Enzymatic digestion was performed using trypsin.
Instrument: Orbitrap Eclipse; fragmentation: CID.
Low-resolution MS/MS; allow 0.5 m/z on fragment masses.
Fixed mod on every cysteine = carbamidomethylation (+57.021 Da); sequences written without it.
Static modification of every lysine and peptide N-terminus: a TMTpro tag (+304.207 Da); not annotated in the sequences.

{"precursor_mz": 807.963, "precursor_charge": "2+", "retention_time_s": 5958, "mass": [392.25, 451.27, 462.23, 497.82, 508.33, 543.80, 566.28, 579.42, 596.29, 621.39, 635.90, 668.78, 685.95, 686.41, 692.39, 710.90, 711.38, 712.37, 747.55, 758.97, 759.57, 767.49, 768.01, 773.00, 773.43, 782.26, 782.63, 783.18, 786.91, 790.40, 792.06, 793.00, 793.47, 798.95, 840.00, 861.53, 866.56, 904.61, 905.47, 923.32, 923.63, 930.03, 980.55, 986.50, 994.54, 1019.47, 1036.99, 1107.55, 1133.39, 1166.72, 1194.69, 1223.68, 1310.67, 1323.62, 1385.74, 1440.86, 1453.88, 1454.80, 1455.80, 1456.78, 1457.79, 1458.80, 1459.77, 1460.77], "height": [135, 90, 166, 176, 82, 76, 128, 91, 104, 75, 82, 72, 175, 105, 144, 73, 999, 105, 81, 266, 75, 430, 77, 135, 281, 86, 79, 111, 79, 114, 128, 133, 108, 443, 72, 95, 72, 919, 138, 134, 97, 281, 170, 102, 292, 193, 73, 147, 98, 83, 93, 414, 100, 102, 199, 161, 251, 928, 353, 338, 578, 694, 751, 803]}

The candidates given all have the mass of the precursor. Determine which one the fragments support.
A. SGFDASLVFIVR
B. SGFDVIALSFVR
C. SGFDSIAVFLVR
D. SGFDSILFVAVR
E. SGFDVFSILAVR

The peptide is SGFDVIALSFVR (B).

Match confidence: firm
Fragment assignments: 711.38 = b4, 904.61 = y8, 798.95 = parent-H2O²⁺, 1223.68 = y11, 994.54 = b7, 1019.47 = y9, 1440.86 = b11, 1107.55 = b8, 692.39 = y6, 392.25 = b1, 712.37 = b4+i, 596.29 = b3, 923.63 = b6, 1194.69 = b9, 1166.72 = y10, 508.33 = y4, 782.63 = a5, 621.39 = y5